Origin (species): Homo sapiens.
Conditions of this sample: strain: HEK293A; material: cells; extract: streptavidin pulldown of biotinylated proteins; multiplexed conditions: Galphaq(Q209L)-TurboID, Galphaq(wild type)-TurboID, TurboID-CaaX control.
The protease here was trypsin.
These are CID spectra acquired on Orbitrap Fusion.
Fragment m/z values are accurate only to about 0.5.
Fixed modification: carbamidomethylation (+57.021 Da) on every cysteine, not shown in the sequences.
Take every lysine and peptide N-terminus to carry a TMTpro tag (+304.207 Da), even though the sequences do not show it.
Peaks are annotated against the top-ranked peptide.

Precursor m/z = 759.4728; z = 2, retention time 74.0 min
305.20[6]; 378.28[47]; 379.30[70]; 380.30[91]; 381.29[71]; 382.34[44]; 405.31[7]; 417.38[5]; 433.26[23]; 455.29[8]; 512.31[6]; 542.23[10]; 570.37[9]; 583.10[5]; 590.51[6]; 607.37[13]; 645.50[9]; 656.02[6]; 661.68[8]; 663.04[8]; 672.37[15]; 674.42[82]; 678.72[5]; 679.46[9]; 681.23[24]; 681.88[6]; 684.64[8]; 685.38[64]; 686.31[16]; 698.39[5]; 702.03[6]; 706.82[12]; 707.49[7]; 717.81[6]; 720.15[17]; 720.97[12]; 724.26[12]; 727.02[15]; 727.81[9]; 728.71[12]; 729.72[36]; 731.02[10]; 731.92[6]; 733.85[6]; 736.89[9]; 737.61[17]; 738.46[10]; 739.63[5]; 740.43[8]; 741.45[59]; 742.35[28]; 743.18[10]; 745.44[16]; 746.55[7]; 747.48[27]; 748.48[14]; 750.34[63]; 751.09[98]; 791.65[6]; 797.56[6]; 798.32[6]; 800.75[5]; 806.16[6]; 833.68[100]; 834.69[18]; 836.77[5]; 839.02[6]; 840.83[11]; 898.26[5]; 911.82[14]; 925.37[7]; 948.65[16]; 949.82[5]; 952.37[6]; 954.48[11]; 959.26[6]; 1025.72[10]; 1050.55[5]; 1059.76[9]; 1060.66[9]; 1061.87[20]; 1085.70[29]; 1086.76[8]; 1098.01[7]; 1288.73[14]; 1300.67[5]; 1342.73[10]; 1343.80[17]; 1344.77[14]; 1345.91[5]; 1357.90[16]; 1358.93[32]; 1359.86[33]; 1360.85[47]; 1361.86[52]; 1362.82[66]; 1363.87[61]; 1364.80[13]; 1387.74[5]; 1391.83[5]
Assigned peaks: 405.31 (a1) | 417.38 (y4++) | 433.26 (b1) | 542.23 (a2) | 570.37 (b2) | 590.51 (y2-NH3) | 607.37 (y2) | 685.38 (b3) | 686.31 (b3 isotope) | 750.34 (prec-H2O++) | 833.68 (y4) | 834.69 (y4 isotope) | 948.65 (y5) | 949.82 (y5 isotope) | 1085.70 (y6) | 1086.76 (y6 isotope) | 1343.80 (b6) | 1344.77 (b6 isotope)
Rank 1: QHDLLKR (strong)
Modifications: only the fixed ones
Calculated monoisotopic mass: 1516.9335 Da
Mass error: -1.6 ppm
Share of listed intensity explained: 22%
Cleavages seen: 5 of 6
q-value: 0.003
Protein's organism: Homo sapiens
Order not fixed by the main ion series: none